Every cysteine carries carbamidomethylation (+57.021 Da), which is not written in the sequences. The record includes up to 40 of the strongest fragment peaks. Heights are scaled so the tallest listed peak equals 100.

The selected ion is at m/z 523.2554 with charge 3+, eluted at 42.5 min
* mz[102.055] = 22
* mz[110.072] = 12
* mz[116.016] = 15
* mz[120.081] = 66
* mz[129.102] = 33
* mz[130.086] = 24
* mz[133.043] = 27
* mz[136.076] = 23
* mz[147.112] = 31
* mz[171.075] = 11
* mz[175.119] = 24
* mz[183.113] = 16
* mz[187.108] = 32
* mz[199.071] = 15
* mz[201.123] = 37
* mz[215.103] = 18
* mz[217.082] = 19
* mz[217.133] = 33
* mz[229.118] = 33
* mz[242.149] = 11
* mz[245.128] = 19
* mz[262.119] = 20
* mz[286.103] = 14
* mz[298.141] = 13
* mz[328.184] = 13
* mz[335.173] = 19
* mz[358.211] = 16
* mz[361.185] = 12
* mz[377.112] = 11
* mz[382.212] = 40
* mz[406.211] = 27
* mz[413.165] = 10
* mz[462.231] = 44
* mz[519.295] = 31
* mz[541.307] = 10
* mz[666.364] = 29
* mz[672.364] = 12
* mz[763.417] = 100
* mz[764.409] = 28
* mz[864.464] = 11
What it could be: {"IDVSECTPFLAGMK": 0.99}
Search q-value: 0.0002
Precursor neutral mass: 1566.744 Da
Stretches of unproven order: I1-D2, S4-C6, G12-M13
Fragment annotation: 763.417 y7+; 120.081 imm. F; 382.212 y7++; 201.123 a2+; 129.102 y1-H2O+; 229.118 b2+; 217.133 internal-PF-CO; 187.108 internal-VS; 519.295 y5+; 147.112 y1+; 666.364 y6+; 406.211 y4+; 133.043 imm. C(cam); 130.086 y1-NH3+; 102.055 imm. E; 217.082 internal-SE; 245.128 internal-PF; 335.173 y3+; 215.103 internal-DV; 358.211 internal-PFL; 199.071 internal-SE-H2O; 328.184 b3+; 242.149 internal-LAG; 377.112 internal-SEC; 864.464 y8+

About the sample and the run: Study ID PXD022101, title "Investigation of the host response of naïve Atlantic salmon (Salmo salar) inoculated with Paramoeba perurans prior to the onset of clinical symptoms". This one is from Salmo salar. The sample: material: blood serum. Protein digestion was performed with trypsin. Instrument: Q Exactive, HCD.